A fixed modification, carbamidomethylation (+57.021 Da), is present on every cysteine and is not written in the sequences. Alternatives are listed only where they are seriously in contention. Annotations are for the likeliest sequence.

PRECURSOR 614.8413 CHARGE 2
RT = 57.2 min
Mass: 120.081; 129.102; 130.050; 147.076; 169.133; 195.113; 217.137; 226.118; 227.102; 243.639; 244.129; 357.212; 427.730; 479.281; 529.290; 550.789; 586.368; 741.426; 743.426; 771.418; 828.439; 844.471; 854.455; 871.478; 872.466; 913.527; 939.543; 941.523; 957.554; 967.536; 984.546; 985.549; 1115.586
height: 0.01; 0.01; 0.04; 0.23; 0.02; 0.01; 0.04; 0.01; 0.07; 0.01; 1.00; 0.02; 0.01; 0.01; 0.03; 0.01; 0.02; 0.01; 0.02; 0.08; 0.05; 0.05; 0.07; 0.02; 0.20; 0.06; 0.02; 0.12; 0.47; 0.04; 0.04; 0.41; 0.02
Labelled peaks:
y1: 147.076
y2: 244.129
y3: 357.212
y8: 984.546
y9: 1115.586
b4: 529.290
b6: 771.418
b7: 872.466
b8: 985.549
y1-17: 130.050
y2-18: 226.118
y2-17: 227.102
b7-18: 854.455
b7-18(2+): 427.730
b8-18: 967.536
a2: 217.137
a6: 743.426
a7: 844.471
a8: 957.554
ID: IMQRIETLPQ
How sure: 0.99
Formula: C53H93N15O16S; Calculated monoisotopic mass: 1227.6645 Da; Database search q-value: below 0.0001; Observed mass: 1227.668 Da; Order taken from the database: Q3-R4, I5-E6

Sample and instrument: Digestion protease: trypsin. Setup: Orbitrap Exploris 480, HCD.